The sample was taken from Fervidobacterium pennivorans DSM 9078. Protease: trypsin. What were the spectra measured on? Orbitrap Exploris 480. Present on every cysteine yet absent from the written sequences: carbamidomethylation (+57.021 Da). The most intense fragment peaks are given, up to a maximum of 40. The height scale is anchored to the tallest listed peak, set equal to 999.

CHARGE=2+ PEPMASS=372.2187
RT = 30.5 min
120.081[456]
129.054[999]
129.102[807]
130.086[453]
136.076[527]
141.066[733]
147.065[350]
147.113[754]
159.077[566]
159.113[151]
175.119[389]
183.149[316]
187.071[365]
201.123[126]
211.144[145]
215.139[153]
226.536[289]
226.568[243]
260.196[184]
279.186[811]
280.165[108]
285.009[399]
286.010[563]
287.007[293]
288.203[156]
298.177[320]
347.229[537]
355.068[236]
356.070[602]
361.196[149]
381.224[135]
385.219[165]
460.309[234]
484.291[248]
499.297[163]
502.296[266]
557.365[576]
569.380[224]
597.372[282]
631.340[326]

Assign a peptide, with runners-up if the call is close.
{"ADPISIK": "99%"}

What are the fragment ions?
279.186 = y5++, 129.102 = y1-H2O, 147.113 = y1, 557.365 = y5, 159.077 = a2, 347.229 = y3, 130.086 = y1-NH3, 187.071 = b2, 298.177 = PIS internal, 460.309 = y4, 260.196 = y2, 280.165 = PIS-H2O internal

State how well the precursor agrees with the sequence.
Calc. m/z 372.2185, error +0.5 ppm.

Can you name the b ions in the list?
b2.